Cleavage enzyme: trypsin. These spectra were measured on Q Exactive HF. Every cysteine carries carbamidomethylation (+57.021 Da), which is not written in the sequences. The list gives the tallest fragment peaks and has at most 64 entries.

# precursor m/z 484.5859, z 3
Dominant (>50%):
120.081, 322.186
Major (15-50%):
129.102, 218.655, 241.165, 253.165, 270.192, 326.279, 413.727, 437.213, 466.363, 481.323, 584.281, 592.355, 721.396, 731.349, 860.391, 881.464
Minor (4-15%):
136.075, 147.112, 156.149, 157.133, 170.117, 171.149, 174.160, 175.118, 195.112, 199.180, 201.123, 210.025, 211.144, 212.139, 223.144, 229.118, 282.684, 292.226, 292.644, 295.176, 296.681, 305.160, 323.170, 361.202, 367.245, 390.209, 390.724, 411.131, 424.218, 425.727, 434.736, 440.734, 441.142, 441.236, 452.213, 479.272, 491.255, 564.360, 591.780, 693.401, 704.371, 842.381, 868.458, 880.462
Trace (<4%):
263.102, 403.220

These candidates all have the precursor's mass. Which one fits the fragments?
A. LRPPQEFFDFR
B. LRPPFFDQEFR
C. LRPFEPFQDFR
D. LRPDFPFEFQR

Best fit: A
Counting the matched b and y ions gives 16 for A, 5 for B, 6 for C and 4 for D.

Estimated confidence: confident
Ions assigned:
* 120.08 = immonium F
* 175.12 = y1+
* 195.11 = int(PP)
* 253.17 = b2-NH3+
* 263.10 = int(FD)
* 270.19 = b2+
* 292.64 = y4++
* 296.68 = b5++
* 305.16 = y2-NH3+
* 322.19 = y2+
* 323.17 = int(PPQ)
* 361.20 = b6++
* 367.25 = b3+
* 425.73 = b7-H2O++
* 434.74 = b7++
* 437.21 = y3+
* 452.21 = int(PPQE)
* 479.27 = int(RPPQ)
* 564.36 = a5+
* 584.28 = y4+
* 591.78 = y9++
* 592.36 = b5+
* 693.40 = a6+
* 704.37 = b6-NH3+
* 721.40 = b6+
* 731.35 = y5+
* 842.38 = y6-H2O+
* 860.39 = y6+
* 868.46 = b7+